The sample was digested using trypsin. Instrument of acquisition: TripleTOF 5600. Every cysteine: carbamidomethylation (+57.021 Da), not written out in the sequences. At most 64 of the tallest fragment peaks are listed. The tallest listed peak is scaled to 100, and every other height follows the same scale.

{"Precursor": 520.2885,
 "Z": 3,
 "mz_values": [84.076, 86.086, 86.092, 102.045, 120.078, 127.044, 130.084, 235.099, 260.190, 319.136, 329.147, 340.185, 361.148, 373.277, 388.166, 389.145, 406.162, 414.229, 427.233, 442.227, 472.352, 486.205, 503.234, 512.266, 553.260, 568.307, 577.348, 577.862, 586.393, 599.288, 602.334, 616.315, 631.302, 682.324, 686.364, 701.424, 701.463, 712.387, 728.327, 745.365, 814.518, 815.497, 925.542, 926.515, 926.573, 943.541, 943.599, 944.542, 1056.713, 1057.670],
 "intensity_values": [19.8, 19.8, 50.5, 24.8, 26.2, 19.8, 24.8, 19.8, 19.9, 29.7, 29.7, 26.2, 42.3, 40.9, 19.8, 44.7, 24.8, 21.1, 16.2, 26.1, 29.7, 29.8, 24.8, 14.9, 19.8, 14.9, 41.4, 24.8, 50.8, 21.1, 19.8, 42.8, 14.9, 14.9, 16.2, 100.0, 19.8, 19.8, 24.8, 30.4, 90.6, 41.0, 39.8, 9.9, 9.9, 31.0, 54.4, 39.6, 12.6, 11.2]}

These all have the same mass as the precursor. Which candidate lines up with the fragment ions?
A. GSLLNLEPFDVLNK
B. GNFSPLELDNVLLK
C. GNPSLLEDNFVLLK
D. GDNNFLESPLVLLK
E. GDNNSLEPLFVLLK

Answer: B (GNFSPLELDNVLLK).

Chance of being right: 99%
Matched peaks: imm(F) (120.078) | y(1)-NH3+ (130.084) | b(3)+ (319.136) | int. DNV (329.147) | y(3)+ (373.277) | b(4)-H2O+ (388.166) | b(4)-NH3+ (389.145) | y(4)+ (472.352) | b(5)-NH3+ (486.205) | b(5)+ (503.234) | y(10)++ (577.348) | y(5)+ (586.393) | b(6)-NH3+ (599.288) | b(6)+ (616.315) | y(6)+ (701.424) | b(7)-NH3+ (728.327) | b(7)+ (745.365) | y(7)+ (814.518) | y(8)-H2O+ (925.542) | y(8)-NH3+ (926.515) | y(8)+ (943.541)